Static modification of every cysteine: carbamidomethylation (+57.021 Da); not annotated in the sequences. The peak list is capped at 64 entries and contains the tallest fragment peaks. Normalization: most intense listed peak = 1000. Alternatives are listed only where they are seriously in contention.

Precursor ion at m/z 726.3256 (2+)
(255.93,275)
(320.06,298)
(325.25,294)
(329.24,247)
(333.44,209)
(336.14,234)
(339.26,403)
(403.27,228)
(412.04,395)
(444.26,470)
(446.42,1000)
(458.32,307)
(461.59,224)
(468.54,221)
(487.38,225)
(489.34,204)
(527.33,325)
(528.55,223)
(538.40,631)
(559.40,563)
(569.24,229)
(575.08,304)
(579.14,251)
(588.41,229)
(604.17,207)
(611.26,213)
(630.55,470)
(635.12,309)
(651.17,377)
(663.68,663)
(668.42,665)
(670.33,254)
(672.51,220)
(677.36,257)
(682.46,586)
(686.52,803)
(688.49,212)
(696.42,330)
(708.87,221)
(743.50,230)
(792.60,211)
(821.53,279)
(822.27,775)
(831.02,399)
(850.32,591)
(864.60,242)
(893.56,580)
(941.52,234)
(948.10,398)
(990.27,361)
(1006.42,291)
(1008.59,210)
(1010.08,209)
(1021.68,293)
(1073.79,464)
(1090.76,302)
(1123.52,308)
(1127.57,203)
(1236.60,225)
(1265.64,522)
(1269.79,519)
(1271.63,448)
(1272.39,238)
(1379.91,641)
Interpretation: GALGFIASMCDFY
ID confidence: high
PTMs: only the fixed ones
Formula: C66H94N14O19S2
Monoisotopic mass: 1450.6261 Da
Error: +7.3 ppm
Bond coverage: 6 of 12
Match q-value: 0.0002
Species: Leishmania donovani
Measured neutral mass: 1450.637 Da
Order not shown by the fragments: G1-F5, S8-M9, F12-Y13
Fragment assignments: 446.42: b5 | 822.27: y6 | 893.56: y7 | 559.40: b6 | 444.26: y3 | 630.55: b7 | 1123.52: b11 | 1006.42: y8 | 329.24: y2 | 1008.59: b10 | 604.17: y4

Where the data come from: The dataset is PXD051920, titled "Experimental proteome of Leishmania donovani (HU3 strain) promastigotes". Sample: Leishmania donovani. The sample: strain: HU3; material: promastigote cells; time: mid-logarithmic growth phase; medium: RPMI with 10% fetal bovine serum and hemin. Protease for the digest: trypsin. Tandem mass spectra were obtained on LTQ Orbitrap Velos. Fragments were measured at unit resolution, so match them within 0.5 m/z.